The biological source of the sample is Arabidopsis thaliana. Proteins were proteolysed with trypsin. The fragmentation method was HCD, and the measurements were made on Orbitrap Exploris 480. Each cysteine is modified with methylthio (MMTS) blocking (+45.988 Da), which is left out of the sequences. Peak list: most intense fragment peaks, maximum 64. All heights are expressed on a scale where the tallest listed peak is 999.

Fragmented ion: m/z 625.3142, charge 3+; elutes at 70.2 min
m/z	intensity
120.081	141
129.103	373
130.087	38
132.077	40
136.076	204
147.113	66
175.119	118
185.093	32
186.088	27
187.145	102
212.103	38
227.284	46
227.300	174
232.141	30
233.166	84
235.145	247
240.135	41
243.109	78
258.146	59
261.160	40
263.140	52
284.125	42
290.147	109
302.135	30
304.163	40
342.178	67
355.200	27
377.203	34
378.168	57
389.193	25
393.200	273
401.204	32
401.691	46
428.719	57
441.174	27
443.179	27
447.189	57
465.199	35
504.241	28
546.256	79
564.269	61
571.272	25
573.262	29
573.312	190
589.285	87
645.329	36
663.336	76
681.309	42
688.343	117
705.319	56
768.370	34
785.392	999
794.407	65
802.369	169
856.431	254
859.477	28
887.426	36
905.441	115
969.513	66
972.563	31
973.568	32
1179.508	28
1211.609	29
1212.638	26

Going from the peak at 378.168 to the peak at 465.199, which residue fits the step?
The peaks are 87.031 apart, matching serine (S) with residue mass 87.032.

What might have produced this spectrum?
YVDSVVGGQIAPDNNIGR (90%)

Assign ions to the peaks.
imm Y = 136.08; y1+ = 175.12; internal GQ = 186.09; y2+ = 232.14; a2+ = 235.15; internal GGQ = 243.11; b2+ = 263.14; internal APD = 284.13; internal VDS = 302.14; internal NNI = 342.18; b3+ = 378.17; y7++ = 393.20; internal VDSV = 401.20; y8++ = 428.72; internal PDNN = 441.17; b4-H2O+ = 447.19; b4+ = 465.20; b5-H2O+ = 546.26; b5+ = 564.27; y5+ = 573.31; b6-H2O+ = 645.33; b6+ = 663.34; y6+ = 688.34; y7-NH3+ = 768.37; y7+ = 785.39; y8+ = 856.43; b9-H2O+ = 887.43; b9+ = 905.44; y9+ = 969.51; y12+ = 1211.61

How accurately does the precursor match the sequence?
Taking 625.3183 as the calculated m/z, the error equals -6.5 ppm.